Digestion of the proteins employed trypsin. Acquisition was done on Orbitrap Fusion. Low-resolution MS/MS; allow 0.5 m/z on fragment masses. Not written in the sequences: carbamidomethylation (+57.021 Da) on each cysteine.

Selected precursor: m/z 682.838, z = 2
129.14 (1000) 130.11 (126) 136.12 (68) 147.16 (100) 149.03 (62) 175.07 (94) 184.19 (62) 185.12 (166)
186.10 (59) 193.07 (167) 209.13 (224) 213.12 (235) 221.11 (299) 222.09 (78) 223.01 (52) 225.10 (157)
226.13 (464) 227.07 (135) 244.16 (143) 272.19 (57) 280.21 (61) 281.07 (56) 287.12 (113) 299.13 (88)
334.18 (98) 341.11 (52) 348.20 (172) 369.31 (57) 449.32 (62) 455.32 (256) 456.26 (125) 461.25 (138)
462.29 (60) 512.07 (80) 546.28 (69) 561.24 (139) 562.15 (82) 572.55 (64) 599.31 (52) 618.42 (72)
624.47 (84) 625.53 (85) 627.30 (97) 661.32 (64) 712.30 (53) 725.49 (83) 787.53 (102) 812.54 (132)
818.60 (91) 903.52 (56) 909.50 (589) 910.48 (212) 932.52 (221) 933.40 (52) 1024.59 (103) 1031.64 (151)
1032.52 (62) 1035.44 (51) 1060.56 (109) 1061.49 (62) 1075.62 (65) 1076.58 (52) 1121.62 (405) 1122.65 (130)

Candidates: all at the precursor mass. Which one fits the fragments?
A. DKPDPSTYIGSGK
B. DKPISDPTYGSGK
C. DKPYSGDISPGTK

DKPDPSTYIGSGK, choice A. For the b and y ions, the match counts are 15 for A, 9 for B and 8 for C.

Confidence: 0.99
Peak annotations: y1 (147.16); y4 (348.20); y5 (461.25); y6 (624.47); y7 (725.49); y8 (812.54); y9 (909.50); y9^2 (455.32); y10 (1024.59); y11 (1121.62); y11^2 (561.24); y12^2 (625.53); b2 (244.16); b3 (341.11); b4 (456.26); y1-18 (129.14); b2-18 (226.13); immonium Y (136.12); y9 M+1 (910.48); y11 M+1 (1122.65)